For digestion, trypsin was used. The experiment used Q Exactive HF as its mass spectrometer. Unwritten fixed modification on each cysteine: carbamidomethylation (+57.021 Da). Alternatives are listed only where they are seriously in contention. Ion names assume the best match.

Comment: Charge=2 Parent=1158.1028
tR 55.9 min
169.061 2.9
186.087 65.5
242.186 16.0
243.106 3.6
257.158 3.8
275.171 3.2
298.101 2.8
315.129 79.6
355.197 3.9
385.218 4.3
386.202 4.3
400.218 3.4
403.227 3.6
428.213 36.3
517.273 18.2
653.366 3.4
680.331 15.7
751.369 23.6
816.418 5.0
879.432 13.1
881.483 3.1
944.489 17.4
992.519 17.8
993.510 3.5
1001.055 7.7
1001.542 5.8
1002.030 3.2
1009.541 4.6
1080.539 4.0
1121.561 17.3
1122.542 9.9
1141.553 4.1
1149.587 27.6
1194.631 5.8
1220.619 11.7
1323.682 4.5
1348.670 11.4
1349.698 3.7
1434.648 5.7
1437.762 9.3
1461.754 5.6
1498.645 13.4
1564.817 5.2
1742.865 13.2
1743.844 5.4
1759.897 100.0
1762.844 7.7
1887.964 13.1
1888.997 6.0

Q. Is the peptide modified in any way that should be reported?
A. No modification to report.

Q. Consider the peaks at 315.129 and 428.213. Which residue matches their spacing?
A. A gap of 113.084 fits leucine or isoleucine (L/I), residue mass 113.084.

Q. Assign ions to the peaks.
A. [(275.171, "y2 +QK"), (403.227, "y3 +Q"), (517.273, "y4 +N"), (680.331, "y5 +Y"), (751.369, "y6 +A"), (879.432, "y7 +Q"), (992.519, "y8 +L"), (1121.561, "y9 +E"), (1220.619, "y10 +V"), (1348.670, "y11 +Q"), (1461.754, "y12 +L"), (1759.897, "y15 +PSN"), (1887.964, "y16 +K"), (944.489, "y16^2+"), (1001.055, "y17^2+ +I"), (186.087, "b2 +NA"), (315.129, "b3 +E"), (428.213, "b4 +I"), (653.366, "b6 +KP"), (1194.631, "b11"), (1323.682, "b12 +E"), (1564.817, "b14 +LQ"), (257.158, "y2-H2O"), (385.218, "y3-H2O"), (386.202, "y3-NH3"), (1742.865, "y15-NH3"), (169.061, "b2-NH3"), (298.101, "b3-NH3"), (400.218, "a4"), (1149.587, "p-NH3^2+"), (242.186, "internal IK"), (243.106, "internal NQ")]

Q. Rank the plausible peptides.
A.
#1 NAEIKPSNLQVELQAYNQQK 99%

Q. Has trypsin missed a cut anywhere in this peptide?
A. It has none.

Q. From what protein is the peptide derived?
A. NADP-dependent oxidoreductase domain-containing protein (100116032, A0A7M7G397), residues 201 to 220.

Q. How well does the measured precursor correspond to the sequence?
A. A theoretical m/z of 1158.1031 puts the error at -0.3 ppm.